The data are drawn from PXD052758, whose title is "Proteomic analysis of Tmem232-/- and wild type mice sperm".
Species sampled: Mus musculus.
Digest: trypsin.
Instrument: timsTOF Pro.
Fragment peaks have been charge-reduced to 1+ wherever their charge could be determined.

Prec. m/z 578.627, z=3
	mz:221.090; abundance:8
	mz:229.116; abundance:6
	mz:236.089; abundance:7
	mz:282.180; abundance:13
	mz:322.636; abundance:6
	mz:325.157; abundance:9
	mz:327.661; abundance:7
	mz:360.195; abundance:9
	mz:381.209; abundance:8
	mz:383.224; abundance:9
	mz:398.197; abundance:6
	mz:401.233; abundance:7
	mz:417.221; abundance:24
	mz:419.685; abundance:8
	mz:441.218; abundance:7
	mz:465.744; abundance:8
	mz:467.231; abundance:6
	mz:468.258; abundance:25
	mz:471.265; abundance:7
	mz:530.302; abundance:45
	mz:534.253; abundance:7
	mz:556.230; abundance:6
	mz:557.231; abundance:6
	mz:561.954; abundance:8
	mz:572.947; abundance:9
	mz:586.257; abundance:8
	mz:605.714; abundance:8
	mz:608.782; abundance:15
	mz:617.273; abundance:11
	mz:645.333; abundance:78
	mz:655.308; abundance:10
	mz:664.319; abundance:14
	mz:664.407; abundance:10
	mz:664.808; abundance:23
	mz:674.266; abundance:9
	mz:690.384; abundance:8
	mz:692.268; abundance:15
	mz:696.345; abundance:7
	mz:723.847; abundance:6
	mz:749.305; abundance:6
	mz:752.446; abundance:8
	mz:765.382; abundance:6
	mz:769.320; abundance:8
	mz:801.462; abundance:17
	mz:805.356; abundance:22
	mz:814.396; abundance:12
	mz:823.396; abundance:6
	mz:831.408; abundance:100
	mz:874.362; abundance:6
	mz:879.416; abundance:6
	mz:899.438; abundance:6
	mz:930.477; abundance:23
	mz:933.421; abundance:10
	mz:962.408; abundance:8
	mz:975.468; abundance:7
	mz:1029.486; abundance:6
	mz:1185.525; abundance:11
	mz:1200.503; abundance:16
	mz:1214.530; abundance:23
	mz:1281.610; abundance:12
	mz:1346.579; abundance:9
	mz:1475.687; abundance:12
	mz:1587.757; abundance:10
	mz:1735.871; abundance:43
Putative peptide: KGEMMDLQHGSLFLK (99%)
Mods: none
Monoisotopic mass: 1732.8640 Da
Share of listed intensity explained: 18%
Cleavages seen: 7 of 14
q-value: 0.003
Organism: Mus musculus
Neutral mass: 1732.859 Da
Residues the ladder does not order: K1-D6, G10-S11, F13-L14
Explained peaks: 1214.530 = b11, 805.356 = b7, 801.462 = y7, 692.268 = b6, 664.319 = b12^2+, 655.308 = b12-H2O^2+, 1587.757 = b14, 664.407 = y6, 933.421 = b8, 572.947 = precursor-NH3^3+, 674.266 = b6-H2O, 401.233 = y7^2+